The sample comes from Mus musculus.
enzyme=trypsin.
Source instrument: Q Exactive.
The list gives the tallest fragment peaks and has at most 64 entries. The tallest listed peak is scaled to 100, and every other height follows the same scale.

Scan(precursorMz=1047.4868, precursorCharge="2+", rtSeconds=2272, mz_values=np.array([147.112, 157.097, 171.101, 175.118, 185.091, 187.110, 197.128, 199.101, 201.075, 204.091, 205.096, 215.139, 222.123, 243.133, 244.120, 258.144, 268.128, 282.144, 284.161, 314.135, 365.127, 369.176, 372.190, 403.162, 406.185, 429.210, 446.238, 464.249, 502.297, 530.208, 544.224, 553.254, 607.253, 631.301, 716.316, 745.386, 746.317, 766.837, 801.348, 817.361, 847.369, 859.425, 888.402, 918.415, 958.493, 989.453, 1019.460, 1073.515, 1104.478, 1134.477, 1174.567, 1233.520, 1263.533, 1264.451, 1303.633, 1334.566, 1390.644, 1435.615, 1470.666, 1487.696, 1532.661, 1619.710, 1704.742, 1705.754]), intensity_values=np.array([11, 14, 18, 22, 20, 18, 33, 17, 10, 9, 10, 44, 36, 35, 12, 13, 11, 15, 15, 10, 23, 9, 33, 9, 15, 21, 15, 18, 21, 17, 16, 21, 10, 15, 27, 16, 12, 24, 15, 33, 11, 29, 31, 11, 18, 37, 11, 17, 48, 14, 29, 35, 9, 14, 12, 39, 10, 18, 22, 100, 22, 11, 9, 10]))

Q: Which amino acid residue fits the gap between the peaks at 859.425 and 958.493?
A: A residue mass of 99.068, that of valine (V), matches the observed gap of 99.068.

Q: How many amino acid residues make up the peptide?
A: Peptide length = 18 residues.

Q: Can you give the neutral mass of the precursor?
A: By the relation M = (m/z − 1.00728) × 2, M is 2092.959 Da.

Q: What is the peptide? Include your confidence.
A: ELFGC[Carbamidomethyl]PSETDVNNENLQK
Estimated probability: 90%

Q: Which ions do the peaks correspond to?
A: y13 (1487.70) | a2 (215.14) | b2 (243.13) | b3-18 (372.19) | y10 (1174.57) | y7 (859.43) | int. FGC[Carbamidomethyl] (365.13) | y13-17 (1470.67) | y4 (502.30) | b4-18 (429.21) | y8 (958.49) | y9 (1073.52) | int. PSETD (530.21) | y6 (745.39) | y2-17 (258.14) | y1 (147.11) | int. PSE (314.14) | y15 M+1 (1705.75) | y12 (1390.64) | b5 (607.25) | y15 (1704.74)

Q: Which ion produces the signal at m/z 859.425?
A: Identity of m/z 859.425: y7 - the last 7 residues (NNENLQK), charge 1+.